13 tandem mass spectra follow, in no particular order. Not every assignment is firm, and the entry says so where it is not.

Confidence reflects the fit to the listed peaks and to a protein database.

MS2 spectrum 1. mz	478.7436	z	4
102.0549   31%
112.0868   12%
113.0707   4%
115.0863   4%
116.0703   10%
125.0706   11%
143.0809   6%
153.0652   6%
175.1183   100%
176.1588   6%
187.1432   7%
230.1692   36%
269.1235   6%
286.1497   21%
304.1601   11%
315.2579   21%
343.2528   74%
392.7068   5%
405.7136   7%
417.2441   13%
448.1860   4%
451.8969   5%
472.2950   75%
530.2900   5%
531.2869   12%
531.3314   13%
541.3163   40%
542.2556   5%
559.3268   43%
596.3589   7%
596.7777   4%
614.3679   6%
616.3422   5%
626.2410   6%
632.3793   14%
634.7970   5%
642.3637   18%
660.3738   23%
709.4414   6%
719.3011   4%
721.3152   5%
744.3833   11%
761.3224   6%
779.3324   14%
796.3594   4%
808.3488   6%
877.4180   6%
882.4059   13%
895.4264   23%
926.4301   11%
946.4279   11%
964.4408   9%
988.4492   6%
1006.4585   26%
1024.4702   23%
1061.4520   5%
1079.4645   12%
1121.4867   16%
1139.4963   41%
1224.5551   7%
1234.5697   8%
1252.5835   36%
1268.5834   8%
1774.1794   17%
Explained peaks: no assignments
Potential peptides: no confident match

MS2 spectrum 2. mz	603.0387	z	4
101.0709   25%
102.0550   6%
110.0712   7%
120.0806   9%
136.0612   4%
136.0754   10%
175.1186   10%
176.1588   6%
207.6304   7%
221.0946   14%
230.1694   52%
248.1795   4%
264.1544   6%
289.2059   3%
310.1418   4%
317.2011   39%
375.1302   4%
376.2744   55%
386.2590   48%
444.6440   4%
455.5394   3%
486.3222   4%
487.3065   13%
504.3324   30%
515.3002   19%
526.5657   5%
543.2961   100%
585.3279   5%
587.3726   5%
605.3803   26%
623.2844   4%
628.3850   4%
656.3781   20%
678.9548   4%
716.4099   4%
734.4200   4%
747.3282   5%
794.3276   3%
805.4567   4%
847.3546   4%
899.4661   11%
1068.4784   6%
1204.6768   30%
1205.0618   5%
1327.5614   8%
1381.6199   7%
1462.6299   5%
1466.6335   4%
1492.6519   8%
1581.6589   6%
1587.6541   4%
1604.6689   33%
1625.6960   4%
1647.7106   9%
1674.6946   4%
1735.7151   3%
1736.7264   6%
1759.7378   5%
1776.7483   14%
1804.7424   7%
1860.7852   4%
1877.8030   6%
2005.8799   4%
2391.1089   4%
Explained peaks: 376.2744 y1 +K(+229.16) | 504.3324 y2 +Q | 605.3803 y3 +T | 734.4200 y4 +E | 805.4567 y5 +A | 1625.6960 y11 | 317.2011 b1 +(+229.16)-S | 543.2961 b3 +PE | 656.3781 b4 +L | 899.4661 b6 +QD | 1327.5614 b9 +E(+37.95)FN | 1604.6689 b11 +YN | 1804.7424 b13 +AE | 486.3222 y2-H2O | 487.3065 y2-NH3 | 587.3726 y3-H2O | 716.4099 y4-H2O | 1492.6519 y10-H2O | 747.3282 y10-NH3 2+ | 1736.7264 y12-NH3 | 1587.6541 b11-NH3 | 289.2059 a1 | 386.2590 a2 | 515.3002 a3 | 628.3850 a4 | 1776.7483 a13 | 1205.0618 p 2+ | 101.0709 imm(Q) | 102.0550 imm(E) | 120.0806 imm(F) | 136.0754 imm(Y) | 230.1694 whole tag
Potential peptides: {"(+229.16)-SPELQDEFNYNAETQK(+229.16) and a calcium ion in place of two protons (+37.947 Da), position not fixed by the fragments": "90%"}

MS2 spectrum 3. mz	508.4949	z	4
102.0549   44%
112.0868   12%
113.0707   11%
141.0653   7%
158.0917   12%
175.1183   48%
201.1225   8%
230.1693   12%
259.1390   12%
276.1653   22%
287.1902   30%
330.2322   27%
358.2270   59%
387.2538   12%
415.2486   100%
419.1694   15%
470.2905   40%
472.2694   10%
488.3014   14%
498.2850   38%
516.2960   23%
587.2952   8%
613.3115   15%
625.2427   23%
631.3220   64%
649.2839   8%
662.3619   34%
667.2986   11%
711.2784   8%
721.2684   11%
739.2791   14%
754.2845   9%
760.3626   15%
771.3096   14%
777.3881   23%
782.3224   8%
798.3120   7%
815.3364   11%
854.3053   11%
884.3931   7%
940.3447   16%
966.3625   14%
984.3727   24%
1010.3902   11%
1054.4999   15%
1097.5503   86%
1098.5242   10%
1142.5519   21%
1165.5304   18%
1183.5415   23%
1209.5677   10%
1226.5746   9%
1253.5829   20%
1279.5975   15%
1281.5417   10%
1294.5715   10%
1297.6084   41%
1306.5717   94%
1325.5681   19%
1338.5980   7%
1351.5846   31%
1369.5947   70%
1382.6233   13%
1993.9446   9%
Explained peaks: 175.1183 y1 +R | 276.1653 y2 +T | 662.3619 y5 +ILC(+57.02) | 777.3881 y6 +D | 287.1902 b1 +(+229.16)-G | 358.2270 b2 +A | 415.2486 b3 +G | 516.2960 b4 +T | 631.3220 b5 +D | 760.3626 b6 +E | 1369.5947 b11 | 158.0917 y1-NH3 | 259.1390 y2-NH3 | 419.1694 y3-NH3 | 1253.5829 y10-H2O | 1382.6233 y11-H2O | 498.2850 b4-H2O | 613.3115 b5-H2O | 1010.3902 b8-H2O | 1351.5846 b11-H2O | 330.2322 a2 | 387.2538 a3 | 488.3014 a4 | 102.0549 imm(E) | 112.0868 imm(R-NH3) | 230.1693 whole tag
Potential peptides: {"(+229.16)-GAGTDEETLIDILC(+57.02)TR with a calcium ion in place of two protons (+37.947 Da) (unlocalised)": "90%"}

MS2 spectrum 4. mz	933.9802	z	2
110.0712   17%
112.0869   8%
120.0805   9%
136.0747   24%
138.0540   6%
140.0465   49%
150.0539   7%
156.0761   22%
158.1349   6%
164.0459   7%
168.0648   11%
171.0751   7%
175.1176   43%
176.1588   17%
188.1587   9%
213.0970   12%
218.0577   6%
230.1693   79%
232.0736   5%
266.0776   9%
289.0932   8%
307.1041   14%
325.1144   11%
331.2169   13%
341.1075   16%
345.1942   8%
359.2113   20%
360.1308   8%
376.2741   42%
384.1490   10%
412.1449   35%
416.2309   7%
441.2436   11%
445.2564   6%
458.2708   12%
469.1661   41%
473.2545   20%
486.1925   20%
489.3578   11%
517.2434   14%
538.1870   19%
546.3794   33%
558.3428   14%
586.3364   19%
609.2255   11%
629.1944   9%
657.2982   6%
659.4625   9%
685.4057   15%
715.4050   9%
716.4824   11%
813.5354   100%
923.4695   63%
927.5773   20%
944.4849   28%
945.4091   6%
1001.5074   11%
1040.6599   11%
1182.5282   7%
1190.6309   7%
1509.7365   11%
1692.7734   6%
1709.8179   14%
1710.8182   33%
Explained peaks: 175.1176 y1 +R | 923.4695 y9 | 359.2113 b1 +(+229.16)-E | 416.2309 b2 +G | 473.2545 b3 +G | 586.3364 b4 +I | 685.4057 b5 +V | 944.4849 b8 +SGN(+0.98) | 1001.5074 b9 +G | 331.2169 a1 | 445.2564 a3 | 558.3428 a4 | 112.0869 imm(R-NH3) | 120.0805 imm(F) | 136.0747 imm(Y) | 230.1693 whole tag
Potential peptides: {"(+229.16)-EGGIVSGN(+0.98)GPVGFYAGR": "99%"}

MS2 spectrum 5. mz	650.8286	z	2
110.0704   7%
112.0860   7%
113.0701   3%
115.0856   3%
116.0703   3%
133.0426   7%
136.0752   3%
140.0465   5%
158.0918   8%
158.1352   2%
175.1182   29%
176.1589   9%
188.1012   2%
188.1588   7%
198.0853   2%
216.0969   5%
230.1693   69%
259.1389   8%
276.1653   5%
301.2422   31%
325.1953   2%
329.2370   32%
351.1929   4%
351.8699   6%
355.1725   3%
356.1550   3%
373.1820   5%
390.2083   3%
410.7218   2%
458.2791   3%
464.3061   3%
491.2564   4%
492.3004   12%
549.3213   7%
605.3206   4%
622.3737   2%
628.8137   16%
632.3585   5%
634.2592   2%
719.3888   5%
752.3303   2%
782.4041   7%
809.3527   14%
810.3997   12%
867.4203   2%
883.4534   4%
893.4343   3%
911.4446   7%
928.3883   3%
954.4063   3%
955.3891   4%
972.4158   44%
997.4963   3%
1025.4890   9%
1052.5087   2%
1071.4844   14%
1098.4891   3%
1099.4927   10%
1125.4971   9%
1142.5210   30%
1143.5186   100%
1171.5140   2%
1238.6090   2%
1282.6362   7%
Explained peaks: 175.1182 y1 +R | 276.1653 y2 +T | 390.2083 y3 +N | 491.2564 y4 +T | 752.3303 y6 +TC(+57.02) | 809.3527 y7 +G | 972.4158 y8 +Y | 329.2370 b1 +(+229.16)-V | 492.3004 b2 +Y | 549.3213 b3 +G | 810.3997 b5 +TC(+57.02) | 911.4446 b6 +T | 1025.4890 b7 +N | 158.0918 y1-NH3 | 259.1389 y2-NH3 | 373.1820 y3-NH3 | 634.2592 y5-NH3 | 954.4063 y8-H2O | 955.3891 y8-NH3 | 632.3585 b4-H2O | 893.4343 b6-H2O | 301.2422 a1 | 464.3061 a2 | 782.4041 a5 | 883.4534 a6 | 997.4963 a7 | 188.1012 int TN-CO | 198.0853 int TN-H2O | 216.0969 int TN | 112.0860 imm(R-NH3) | 133.0426 imm(C(cam)) | 136.0752 imm(Y) | 230.1693 whole tag
Potential peptides: {"(+229.16)-VYGTC(+57.02)TNTR": "99%"}

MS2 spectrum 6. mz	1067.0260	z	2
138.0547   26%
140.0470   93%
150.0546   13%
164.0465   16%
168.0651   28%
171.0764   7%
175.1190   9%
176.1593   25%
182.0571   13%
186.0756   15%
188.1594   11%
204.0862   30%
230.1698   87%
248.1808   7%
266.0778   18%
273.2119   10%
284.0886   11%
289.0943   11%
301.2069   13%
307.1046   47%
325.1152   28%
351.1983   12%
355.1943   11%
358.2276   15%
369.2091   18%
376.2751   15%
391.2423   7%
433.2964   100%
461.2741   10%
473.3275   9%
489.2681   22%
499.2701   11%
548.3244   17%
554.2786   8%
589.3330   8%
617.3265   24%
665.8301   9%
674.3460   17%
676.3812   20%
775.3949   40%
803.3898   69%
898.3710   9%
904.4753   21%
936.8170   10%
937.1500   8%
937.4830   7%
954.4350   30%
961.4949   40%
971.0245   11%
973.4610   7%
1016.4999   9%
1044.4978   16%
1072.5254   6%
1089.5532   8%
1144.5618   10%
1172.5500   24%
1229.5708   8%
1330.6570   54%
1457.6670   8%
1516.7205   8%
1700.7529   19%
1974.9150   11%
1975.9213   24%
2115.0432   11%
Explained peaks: 376.2751 y1 +K(+229.16) | 433.2964 y2 +G | 548.3244 y3 +D | 676.3812 y5 +GA | 904.4753 y7 +PM | 961.4949 y8 +G | 1089.5532 y9 +Q | 1330.6570 y12 +P(+15.99)GA | 665.8301 y12 2+ | 1516.7205 y14 +GE | 301.2069 b1 +(+229.16)-A | 358.2276 b2 +G | 489.2681 b3 +M | 617.3265 b4 +Q | 674.3460 b5 +G | 803.3898 b6 +E | 973.4610 b8 +P(+15.99)G | 1044.4978 b9 +A | 1172.5500 b10 +Q | 1229.5708 b11 +G | 1457.6670 b13 +PM | 1700.7529 b16 +GAD | 1072.5254 y9-NH3 | 273.2119 a1 | 461.2741 a3 | 589.3330 a4 | 775.3949 a6 | 1016.4999 a9 | 1144.5618 a10 | 171.0764 int P(+15.99)G | 230.1698 whole tag
Potential peptides: {"(+229.16)-AGMQGEP(+15.99)GAQGPMGADGK(+229.16)": "99%"}

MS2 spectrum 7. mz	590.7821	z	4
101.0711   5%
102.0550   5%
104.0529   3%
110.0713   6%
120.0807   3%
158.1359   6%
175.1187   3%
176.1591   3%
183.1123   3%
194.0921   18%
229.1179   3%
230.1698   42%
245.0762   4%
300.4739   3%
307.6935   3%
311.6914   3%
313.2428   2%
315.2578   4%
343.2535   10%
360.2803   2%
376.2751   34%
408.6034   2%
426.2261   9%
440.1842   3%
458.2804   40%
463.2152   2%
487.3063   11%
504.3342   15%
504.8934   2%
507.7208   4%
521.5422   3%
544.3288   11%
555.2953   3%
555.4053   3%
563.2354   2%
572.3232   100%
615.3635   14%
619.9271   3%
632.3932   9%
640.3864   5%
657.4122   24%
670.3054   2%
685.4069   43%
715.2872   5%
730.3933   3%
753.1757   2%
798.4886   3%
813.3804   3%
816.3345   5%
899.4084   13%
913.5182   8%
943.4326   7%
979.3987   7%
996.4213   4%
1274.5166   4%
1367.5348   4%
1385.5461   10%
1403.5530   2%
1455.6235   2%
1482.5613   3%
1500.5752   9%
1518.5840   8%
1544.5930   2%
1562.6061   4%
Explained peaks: 376.2751 y1 +K(+229.16) | 504.3342 y2 +Q | 632.3932 y3 +Q | 1562.6061 y11 | 343.2535 b1 +(+229.16)-L | 458.2804 b2 +D | 572.3232 b3 +N | 685.4069 b4 +I | 798.4886 b5 +L | 913.5182 b6 +D | 1455.6235 b10 | 487.3063 y2-NH3 | 615.3635 y3-NH3 | 730.3933 y4-NH3 | 715.2872 y10-H2O 2+ | 1544.5930 y11-H2O | 555.2953 b3-NH3 | 315.2578 a1 | 544.3288 a3 | 657.4122 a4 | 229.1179 int LD | 245.0762 int ED | 101.0711 imm(Q) | 102.0550 imm(E) | 104.0529 imm(M) | 230.1698 whole tag
Potential peptides: {"(+229.16)-LDNILDEMEDTGDQQK(+229.16), carrying a calcium ion in place of two protons (+37.947 Da) at an undetermined site": "90%"}

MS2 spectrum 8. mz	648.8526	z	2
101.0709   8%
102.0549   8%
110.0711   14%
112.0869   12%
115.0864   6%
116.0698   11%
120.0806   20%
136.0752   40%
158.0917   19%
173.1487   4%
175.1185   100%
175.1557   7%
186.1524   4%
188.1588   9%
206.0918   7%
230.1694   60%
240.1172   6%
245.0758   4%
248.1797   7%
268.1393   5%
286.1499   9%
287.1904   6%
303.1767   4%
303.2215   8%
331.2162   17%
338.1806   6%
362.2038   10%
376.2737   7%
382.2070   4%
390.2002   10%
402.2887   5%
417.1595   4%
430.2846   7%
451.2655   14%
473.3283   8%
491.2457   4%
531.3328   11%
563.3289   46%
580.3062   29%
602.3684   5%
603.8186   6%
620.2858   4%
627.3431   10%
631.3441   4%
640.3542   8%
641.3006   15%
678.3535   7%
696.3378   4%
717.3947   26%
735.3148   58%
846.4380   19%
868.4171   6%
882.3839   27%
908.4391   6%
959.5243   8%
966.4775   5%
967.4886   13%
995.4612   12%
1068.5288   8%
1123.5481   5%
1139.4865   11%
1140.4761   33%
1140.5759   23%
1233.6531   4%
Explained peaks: 175.1185 y1 +R | 338.1806 y2 +Y | 451.2655 y3 +L | 580.3062 y4 +E | 966.4775 y8 | 331.2162 b1 +(+229.16)-T | 430.2846 b2 +V | 531.3328 b3 +T | 602.3684 b4 +A | 717.3947 b5 +D | 846.4380 b6 +E | 959.5243 b7 +L | 158.0917 y1-NH3 | 303.2215 a1 | 402.2887 a2 | 417.1595 int TADE | 102.0549 imm(E) | 112.0869 imm(R-NH3) | 136.0752 imm(Y) | 230.1694 whole tag
Potential peptides: {"(+229.16)-TVTADELYR": "99%"}

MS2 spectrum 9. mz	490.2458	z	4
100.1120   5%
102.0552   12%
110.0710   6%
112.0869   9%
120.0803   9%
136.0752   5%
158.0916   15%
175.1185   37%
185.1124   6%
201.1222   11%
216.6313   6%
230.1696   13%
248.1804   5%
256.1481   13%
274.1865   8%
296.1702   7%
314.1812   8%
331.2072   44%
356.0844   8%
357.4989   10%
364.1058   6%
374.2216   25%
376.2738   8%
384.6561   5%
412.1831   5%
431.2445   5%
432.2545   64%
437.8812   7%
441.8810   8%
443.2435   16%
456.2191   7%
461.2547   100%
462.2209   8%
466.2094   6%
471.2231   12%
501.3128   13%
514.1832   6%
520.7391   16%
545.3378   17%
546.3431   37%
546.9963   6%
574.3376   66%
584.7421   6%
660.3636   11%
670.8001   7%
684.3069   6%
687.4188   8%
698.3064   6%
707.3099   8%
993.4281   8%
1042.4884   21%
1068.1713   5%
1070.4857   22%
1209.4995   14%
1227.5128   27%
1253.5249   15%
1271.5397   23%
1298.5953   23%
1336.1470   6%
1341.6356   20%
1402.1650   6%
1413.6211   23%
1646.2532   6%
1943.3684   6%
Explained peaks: 175.1185 y1 +R | 274.1865 y2 +V | 331.2072 y3 +G | 432.2545 y4 +T | 216.6313 y4 2+ | 545.3378 y5 +L | 660.3636 y6 +D | 1271.5397 y11 | 374.2216 b2 +(+229.16)-GS | 461.2547 b3 +S | 574.3376 b4 +L | 687.4188 b5 +L | 1070.4857 b8 +SE(+37.95)E | 1298.5953 b10 +VE | 1413.6211 b11 +D | 158.0916 y1-NH3 | 314.1812 y3-NH3 | 1253.5249 y11-H2O | 684.3069 y12-NH3 2+ | 443.2435 b3-H2O | 546.3431 a4 | 1042.4884 a8 | 201.1222 int SL | 102.0552 imm(E) | 112.0869 imm(R-NH3) | 230.1696 whole tag
Potential peptides: {"(+229.16)-GSSLLSEEVEDLTGVR with a calcium ion in place of two protons (+37.947 Da); the site is not settled": "90%"}

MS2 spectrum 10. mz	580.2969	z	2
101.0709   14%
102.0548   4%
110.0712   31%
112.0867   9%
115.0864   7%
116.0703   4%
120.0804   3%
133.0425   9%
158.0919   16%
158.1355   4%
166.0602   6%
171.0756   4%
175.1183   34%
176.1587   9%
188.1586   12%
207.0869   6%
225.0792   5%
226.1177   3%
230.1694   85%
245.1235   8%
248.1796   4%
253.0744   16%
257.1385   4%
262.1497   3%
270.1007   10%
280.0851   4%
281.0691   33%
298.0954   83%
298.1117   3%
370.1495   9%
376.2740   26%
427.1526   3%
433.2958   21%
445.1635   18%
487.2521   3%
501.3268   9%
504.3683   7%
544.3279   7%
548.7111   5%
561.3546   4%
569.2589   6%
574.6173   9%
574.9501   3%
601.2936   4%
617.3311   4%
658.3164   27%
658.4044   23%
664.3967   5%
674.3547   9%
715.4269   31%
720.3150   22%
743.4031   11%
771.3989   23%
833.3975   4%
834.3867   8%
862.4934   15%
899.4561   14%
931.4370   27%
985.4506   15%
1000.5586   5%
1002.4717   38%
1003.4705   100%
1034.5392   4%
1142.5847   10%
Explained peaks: 376.2740 y1 +K(+229.16) | 433.2958 y2 +G | 561.3546 y3 +Q | 658.4044 y4 +P | 715.4269 y5 +G | 862.4934 y6 +F | 298.0954 b2 +C(+57.02)H | 445.1635 b3 +F | 544.3279 y3-NH3 | 280.0851 b2-H2O | 427.1526 b3-H2O | 133.0425 a1 | 270.1007 a2 | 101.0709 imm(Q) | 110.0712 imm(H) | 120.0804 imm(F) | 230.1694 whole tag
Potential peptides: {"C(+57.02)HFGPQGK(+229.16)": "99%"}

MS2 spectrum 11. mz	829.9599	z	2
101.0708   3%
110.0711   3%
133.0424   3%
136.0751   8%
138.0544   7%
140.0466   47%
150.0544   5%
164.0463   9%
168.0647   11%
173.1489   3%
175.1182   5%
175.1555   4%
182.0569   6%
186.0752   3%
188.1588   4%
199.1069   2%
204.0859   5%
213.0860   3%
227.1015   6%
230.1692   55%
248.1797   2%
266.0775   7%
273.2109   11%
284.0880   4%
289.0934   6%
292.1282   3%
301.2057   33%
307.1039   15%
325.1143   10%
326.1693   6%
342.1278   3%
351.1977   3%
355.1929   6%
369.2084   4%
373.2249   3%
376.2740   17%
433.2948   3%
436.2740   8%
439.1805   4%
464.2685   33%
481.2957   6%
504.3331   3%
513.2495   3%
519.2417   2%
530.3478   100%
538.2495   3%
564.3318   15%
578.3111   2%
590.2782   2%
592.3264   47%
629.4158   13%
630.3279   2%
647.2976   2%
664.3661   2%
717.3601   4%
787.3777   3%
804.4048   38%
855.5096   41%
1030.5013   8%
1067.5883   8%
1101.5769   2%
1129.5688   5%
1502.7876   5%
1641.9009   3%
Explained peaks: 376.2740 y1 +K(+229.16) | 433.2948 y2 +G | 530.3478 y3 +P | 629.4158 y4 +V | 855.5096 y6 +PE | 1067.5883 y8 +PD | 301.2057 b1 +(+229.16)-A | 464.2685 b2 +Y | 592.3264 b3 +Q | 804.4048 b5 +PD | 1030.5013 b7 +PE | 1129.5688 b8 +V | 787.3777 b5-NH3 | 273.2109 a1 | 436.2740 a2 | 564.3318 a3 | 1101.5769 a8 | 199.1069 int PE-CO | 213.0860 int PD | 227.1015 int PE | 292.1282 int YQ | 326.1693 int PEV | 342.1278 int DPE | 439.1805 int PDPE | 538.2495 int PDPEV | 101.0708 imm(Q) | 136.0751 imm(Y) | 230.1692 whole tag
Potential peptides: {"(+229.16)-AYQPDPEVPGK(+229.16)": "99%"}

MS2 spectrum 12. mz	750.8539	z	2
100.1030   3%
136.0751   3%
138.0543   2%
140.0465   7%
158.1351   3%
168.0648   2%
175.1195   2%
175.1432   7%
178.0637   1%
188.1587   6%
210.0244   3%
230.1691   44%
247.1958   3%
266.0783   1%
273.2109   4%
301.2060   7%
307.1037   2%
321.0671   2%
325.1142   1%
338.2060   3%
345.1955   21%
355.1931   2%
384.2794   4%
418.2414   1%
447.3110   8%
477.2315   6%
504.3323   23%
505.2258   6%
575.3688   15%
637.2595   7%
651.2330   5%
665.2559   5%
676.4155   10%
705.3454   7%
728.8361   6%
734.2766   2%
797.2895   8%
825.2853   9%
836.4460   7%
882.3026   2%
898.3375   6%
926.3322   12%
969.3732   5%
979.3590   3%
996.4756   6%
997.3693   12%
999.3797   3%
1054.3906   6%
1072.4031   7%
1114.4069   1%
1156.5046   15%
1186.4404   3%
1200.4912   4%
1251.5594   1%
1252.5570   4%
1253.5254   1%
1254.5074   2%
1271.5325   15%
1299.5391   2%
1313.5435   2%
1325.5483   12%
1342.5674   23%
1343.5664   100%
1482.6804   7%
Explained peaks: 447.3110 y2 +K(+229.16)A | 504.3323 y3 +G | 575.3688 y4 +A | 676.4155 y5 +T | 836.4460 y6 +C(+57.02) | 996.4756 y7 +C(+57.02) | 1156.5046 y8 +C(+57.02) | 345.1955 b1 +(+229.16)-D | 505.2258 b2 +C(+57.02) | 665.2559 b3 +C(+57.02) | 825.2853 b4 +C(+57.02) | 926.3322 b5 +T | 997.3693 b6 +A | 1054.3906 b7 +G | 979.3590 b6-H2O | 477.2315 a2 | 637.2595 a3 | 797.2895 a4 | 898.3375 a5 | 969.3732 a6 | 230.1691 whole tag
Potential peptides: {"(+229.16)-DC(+57.02)C(+57.02)C(+57.02)TAGK(+229.16)A": "99%"}

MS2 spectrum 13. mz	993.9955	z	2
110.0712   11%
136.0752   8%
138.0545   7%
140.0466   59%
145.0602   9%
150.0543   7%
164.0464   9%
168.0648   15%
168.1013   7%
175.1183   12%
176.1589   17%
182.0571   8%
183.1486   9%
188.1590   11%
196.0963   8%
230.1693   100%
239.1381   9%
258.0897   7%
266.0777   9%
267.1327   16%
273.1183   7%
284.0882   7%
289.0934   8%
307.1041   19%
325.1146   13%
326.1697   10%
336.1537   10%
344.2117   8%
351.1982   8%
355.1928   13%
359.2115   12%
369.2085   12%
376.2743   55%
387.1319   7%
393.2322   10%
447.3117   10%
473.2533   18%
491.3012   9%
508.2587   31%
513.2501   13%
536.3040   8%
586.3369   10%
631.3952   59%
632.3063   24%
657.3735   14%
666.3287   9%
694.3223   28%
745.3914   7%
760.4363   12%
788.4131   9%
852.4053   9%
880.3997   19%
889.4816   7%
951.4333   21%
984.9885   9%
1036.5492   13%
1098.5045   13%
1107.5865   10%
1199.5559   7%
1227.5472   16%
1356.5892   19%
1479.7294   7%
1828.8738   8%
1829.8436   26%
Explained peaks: no assignments
Potential peptides: unknown

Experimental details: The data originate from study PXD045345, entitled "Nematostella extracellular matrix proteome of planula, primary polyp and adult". Species sampled: Nematostella vectensis. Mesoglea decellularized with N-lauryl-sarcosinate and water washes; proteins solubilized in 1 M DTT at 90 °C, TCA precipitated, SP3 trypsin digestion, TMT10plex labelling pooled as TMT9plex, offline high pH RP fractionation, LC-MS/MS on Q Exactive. For digestion, trypsin was used. Data were collected on Q Exactive.